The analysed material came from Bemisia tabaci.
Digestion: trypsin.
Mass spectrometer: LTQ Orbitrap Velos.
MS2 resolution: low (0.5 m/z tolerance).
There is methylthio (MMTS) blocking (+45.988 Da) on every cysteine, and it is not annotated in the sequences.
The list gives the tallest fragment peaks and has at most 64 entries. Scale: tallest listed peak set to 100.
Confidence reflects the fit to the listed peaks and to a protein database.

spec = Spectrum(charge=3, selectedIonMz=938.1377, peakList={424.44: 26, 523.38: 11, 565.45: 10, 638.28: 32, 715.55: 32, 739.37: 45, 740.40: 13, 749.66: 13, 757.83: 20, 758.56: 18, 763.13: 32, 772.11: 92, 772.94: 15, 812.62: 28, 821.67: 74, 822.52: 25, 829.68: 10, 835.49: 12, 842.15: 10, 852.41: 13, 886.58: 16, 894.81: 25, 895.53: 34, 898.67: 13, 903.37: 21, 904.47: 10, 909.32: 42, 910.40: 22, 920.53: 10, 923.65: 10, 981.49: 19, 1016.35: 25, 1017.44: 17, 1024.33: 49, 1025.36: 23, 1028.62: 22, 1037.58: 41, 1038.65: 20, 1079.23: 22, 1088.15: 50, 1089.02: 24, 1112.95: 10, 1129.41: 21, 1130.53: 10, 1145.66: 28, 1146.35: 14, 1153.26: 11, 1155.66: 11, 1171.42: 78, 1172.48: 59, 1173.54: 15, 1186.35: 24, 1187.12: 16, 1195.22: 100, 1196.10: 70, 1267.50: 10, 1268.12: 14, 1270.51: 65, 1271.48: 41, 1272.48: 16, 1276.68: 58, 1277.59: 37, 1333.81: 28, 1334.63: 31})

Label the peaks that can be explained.
523.38 y4, 638.28 y5 +D, 739.37 y6 +T, 852.41 y7 +L, 909.32 y8 +G, 1024.33 y9 +D, 1171.42 y10 +F, 1270.51 y11 +V, 903.37 b9, 1016.35 b10 +L, 1129.41 b11 +L, 565.45 b11++, 715.55 b14++ +QDG, 772.11 b15++ +I, 821.67 b16++ +V, 894.81 b17++ +F, 1037.58 b20++ +DGL, 1088.15 b21++ +T, 1145.66 b22++ +D, 1195.22 b23++ +V, 1276.68 b24++ +Y, 1333.81 b25++ +N, 1028.62 b20-H2O++, 1267.50 b24-H2O++, 740.40 y6 iso1, 904.47 b9 iso1, 910.40 y8 iso1, 1017.44 b10 iso1, 1025.36 y9 iso1, 1130.53 b11 iso1, 1172.48 y10 iso1, 1271.48 y11 iso1

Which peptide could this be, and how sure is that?
- RGDTPYGGVLLQDGIVFDGLTDVYNK (fairly confident, 90%)

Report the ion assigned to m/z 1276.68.
The peak at m/z 1276.68 is b24++: the first 24 residues (RGDTPYGGVLLQDGIVFDGLTDVY), charge 2+.

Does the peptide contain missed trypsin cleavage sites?
Yes, 1; the enzyme did not cut after R1.

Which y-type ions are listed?
y4, y5, y6, y7, y8, y9, y10 and y11.